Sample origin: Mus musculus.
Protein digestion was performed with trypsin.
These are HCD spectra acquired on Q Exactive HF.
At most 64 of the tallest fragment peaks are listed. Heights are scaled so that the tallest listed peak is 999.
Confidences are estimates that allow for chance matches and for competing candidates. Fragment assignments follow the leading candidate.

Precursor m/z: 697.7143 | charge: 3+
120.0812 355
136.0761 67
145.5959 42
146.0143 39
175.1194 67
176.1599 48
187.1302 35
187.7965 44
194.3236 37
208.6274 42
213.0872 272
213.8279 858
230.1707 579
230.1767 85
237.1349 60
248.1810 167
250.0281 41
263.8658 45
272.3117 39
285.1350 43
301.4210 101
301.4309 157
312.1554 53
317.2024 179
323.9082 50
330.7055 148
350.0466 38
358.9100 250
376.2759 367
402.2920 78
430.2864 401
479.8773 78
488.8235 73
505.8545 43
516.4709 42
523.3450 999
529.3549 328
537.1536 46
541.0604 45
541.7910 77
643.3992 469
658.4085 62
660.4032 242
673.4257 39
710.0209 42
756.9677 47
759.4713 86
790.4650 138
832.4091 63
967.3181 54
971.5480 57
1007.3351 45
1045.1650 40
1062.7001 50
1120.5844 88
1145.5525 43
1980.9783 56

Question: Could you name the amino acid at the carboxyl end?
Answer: It is lysine (K).

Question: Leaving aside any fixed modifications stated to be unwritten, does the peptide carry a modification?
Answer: Yes, namely a TMT 6/10/11-plex tag on the N-terminus and a TMT 6/10/11-plex tag on K14.

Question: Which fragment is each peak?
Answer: 376.2759 is y1 +K(tmt), 523.3450 is y2 +F, 660.4032 is y3 +H, 330.7055 is y3²⁺, 759.4713 is y4 +V, 971.5480 is y6 +PD, 317.2024 is b1 +(tmt)-S, 430.2864 is b2 +I, 529.3549 is b3 +V, 643.3992 is b4 +N, 790.4650 is b5 +F, 1120.5844 is b8 +SQD, 402.2920 is a2, 213.0872 is int(DP), 237.1349 is int(VH), 285.1350 is int(HF), 312.1554 is int(PDV), 120.0812 is imm(F), 230.1707 is tag ion

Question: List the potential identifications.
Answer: (tmt)-SIVNFSQDPDVHFK(tmt) (99%)

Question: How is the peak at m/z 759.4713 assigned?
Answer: m/z 759.4713 corresponds to y4, i.e. the last 4 residues (VHFK), charge 1+.

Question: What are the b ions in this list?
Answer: b1, b2, b3, b4, b5 and b8.

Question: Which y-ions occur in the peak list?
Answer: y1, y2, y3, y4 and y6.

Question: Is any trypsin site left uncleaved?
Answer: Zero missed sites.